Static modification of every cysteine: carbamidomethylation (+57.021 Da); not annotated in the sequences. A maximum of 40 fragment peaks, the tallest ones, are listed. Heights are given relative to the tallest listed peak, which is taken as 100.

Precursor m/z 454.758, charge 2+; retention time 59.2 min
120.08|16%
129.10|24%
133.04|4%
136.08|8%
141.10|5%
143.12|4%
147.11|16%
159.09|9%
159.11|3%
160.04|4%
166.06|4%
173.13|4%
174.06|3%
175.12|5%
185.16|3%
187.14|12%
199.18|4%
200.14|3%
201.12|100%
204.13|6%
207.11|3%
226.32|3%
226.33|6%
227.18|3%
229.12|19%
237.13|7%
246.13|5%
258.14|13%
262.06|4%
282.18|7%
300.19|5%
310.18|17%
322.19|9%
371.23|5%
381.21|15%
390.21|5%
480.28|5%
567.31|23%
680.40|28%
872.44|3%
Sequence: KEDLYLK
Confidence: 55%
Observed mass: 907.501 Da
Fragment assignments: {"y1-H2O": 129.10, "immonium Y": 136.08, "y1": 147.11, "b2": 258.14}

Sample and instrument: Biological source: Rattus norvegicus. The study asks how androgen deprivation by orchiectomy changes the visual cortex proteome of male Brown Norway rats. It also tests whether brain-targeted estradiol delivery from DHED prodrug eye drops reverses these changes. The discovery comparison is intact (naive) versus orchiectomized rats, n=5 each; a second set compares orchiectomized rats given DHED or vehicle eye drops for 21 days. The proteins had been digested by trypsin. Instrument: Orbitrap Exploris 480.